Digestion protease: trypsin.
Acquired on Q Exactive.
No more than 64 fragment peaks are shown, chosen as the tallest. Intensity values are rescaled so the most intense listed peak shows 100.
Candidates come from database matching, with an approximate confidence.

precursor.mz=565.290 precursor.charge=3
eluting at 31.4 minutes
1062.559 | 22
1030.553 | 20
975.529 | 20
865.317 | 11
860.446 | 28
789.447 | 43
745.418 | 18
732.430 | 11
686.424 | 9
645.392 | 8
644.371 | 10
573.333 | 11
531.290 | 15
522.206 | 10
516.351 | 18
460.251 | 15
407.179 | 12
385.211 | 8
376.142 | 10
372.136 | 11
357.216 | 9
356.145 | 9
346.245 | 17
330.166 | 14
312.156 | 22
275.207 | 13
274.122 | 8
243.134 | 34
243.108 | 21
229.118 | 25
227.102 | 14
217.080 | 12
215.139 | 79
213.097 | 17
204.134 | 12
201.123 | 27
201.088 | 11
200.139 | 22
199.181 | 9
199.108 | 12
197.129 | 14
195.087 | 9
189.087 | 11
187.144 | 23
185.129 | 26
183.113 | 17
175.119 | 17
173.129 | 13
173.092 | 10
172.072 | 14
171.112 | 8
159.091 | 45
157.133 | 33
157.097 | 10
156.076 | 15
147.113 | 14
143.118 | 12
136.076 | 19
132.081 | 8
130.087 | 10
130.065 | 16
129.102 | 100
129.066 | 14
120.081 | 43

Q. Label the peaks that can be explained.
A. 147.113 y1+; 275.207 y2+; 346.245 y3+; 516.351 y5+; 645.392 y6+; 732.430 y7+; 789.447 y8+; 975.529 y9+; 1062.559 y10+; 243.134 b2+; 129.102 y1-H2O+; 130.087 y1-NH3+; 215.139 a2+; 243.108 int AGN; 120.081 F immonium; 159.091 W immonium

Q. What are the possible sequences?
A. LEAGNFSWGSEGIAKK
Match probability: 0.99

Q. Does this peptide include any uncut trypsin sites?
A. 1, namely after K15.

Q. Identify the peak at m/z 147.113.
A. m/z 147.113 is assigned as y1+, that is, the last residue (K), charge 1+.